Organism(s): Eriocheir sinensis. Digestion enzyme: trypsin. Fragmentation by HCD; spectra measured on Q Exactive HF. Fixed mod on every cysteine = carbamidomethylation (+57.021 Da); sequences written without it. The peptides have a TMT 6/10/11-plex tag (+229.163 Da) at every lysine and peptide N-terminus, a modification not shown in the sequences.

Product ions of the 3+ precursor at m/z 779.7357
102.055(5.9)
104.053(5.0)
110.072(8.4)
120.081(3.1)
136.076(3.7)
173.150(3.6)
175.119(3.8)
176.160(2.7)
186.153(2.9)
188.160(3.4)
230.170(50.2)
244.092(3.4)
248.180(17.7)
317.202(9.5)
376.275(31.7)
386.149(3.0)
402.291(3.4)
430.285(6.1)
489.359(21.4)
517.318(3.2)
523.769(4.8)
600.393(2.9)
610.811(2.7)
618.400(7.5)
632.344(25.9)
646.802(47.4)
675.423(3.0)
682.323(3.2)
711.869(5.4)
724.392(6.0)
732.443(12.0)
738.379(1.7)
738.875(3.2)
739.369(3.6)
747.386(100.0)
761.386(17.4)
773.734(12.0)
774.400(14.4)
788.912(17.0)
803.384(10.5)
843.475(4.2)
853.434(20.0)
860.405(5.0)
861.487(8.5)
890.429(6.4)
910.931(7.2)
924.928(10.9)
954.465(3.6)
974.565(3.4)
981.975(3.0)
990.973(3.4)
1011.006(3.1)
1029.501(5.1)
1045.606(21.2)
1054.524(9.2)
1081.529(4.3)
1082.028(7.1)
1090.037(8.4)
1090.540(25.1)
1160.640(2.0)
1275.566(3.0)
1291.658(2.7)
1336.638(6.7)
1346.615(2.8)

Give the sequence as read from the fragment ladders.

Taking the precursor at m/z 779.7357 with its charge of 3+, we get a neutral mass of 2336.185 Da.

For the y series, read from the C-terminus and start from water plus a proton (19.018):
y1 376.275: +357.257 = K(+229.16)
y2 489.359: +113.084 = L/I
y3 618.400: +129.041 = maybe E
y4 732.443: +114.043 = N
y5 861.487: +129.044 = E
y6 974.565: +113.078 = L/I
y7 1045.606: +71.041 = A
y8 1160.640: +115.034 = D
What remains between the final y ion and the whole peptide (MH+)? 1176.55 = an unassigned stretch

From a start of one proton (1.007), the b ions read from the N-terminal end:
b1 317.202: +316.195 = S with the terminal +229.16
b2 430.285: +113.083 = L/I
b3 517.318: +87.033 = S
b4 632.344: +115.026 = D
b5 761.386: +129.042 = E
b6 890.429: +129.043 = E

Given the precursor mass, the b ion at 890.429 and the y ion at 1160.640 break bonds that are 287.13 apart: a gap consistent with M + R, or T + W

These singly charged ions give only part of the sequence: SLSDEE[287.13]DALEN[129.041]LK. Any L could be I.

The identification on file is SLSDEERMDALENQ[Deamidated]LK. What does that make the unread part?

- RM: calculated 287.142, observed 287.13
- Q[Deamidated]: calculated 129.043, observed 129.041
Total: 2336.194 Da calculated, 2336.185 Da from the precursor.

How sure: almost certain
What each peak is: 376.275 y1 | 489.359 y2 | 618.400 y3 | 732.443 y4 | 861.487 y5 | 974.565 y6 | 1045.606 y7 | 1160.640 y8 | 724.392 y10^2 | 788.912 y11^2 | 853.434 y12^2 | 954.465 y14^2 | 1011.006 y15^2 | 317.202 b1 | 430.285 b2 | 517.318 b3 | 632.344 b4 | 761.386 b5 | 890.429 b6 | 523.769 b7^2 | 646.802 b9^2 | 682.323 b10^2 | 803.384 b12^2 | 860.405 b13^2 | 924.928 b14^2 | 600.393 y3-H2O | 843.475 y5-H2O | 1029.501 b7-NH3 | 1275.566 b9-NH3 | 1346.615 b10-NH3 | 402.291 a2 | 773.734 parent-H2O^3 | 244.092 int. EN | 102.055 immonium E | 104.053 immonium M | 230.170 cleaved tag